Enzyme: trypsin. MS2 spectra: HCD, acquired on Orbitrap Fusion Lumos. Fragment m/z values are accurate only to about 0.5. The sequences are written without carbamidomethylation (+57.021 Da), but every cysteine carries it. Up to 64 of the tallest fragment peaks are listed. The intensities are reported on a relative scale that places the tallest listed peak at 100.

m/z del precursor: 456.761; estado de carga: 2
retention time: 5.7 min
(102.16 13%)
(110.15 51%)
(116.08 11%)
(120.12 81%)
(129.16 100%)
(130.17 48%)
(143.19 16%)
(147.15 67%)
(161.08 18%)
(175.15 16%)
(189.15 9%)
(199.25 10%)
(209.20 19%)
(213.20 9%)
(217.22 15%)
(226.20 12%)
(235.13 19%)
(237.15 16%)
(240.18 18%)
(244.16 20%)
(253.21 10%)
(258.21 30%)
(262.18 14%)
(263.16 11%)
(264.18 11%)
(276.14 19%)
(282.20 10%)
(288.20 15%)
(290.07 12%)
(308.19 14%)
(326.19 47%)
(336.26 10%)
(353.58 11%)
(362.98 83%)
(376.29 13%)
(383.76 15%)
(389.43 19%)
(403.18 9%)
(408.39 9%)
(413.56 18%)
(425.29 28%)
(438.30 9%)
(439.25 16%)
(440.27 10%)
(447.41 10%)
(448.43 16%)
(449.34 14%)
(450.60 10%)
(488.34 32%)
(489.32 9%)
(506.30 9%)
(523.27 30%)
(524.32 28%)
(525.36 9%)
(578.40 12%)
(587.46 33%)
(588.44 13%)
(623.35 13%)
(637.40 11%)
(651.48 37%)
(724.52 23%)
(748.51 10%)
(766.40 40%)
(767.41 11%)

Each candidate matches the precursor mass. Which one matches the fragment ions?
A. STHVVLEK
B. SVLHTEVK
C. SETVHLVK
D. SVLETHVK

Answer: A (STHVVLEK).

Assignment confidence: 0.99
Assigned peaks: {"Imm-H": 110.15, "y1-H2O": 129.16, "y1": 147.15, "a2": 161.08, "b2": 189.15, "y2-H2O": 258.21, "y2": 276.14, "b3-H2O": 308.19, "b3": 326.19, "y6^2": 362.98, "b4": 425.29, "y4": 488.34, "y4 13C": 489.32, "b5-H2O": 506.30, "y5": 587.46, "y5 13C": 588.44, "b6": 637.40, "y6": 724.52, "b7": 766.40, "b7 13C": 767.41}